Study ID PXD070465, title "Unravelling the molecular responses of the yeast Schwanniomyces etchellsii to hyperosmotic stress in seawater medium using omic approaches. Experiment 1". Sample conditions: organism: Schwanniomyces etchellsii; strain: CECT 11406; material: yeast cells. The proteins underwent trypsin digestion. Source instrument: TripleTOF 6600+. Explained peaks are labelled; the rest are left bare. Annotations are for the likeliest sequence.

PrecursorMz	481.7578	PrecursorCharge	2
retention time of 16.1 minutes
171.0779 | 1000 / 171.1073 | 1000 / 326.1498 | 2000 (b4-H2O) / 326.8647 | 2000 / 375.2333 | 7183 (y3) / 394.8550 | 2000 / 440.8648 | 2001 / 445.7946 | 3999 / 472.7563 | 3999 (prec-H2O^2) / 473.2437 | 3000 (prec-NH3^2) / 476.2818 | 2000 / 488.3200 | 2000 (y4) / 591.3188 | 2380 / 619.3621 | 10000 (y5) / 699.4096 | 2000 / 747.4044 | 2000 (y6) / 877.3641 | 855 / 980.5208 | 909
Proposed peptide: GGTQMLSLR
Conf.: high, 99%
Alternatives: none in contention
Mods: none; Molecular formula: C39H71N13O13S; Calculated monoisotopic mass: 961.5015 Da; Mass error: -0.5 ppm; Bond coverage: 4 of 8; Measured neutral mass: 961.501 Da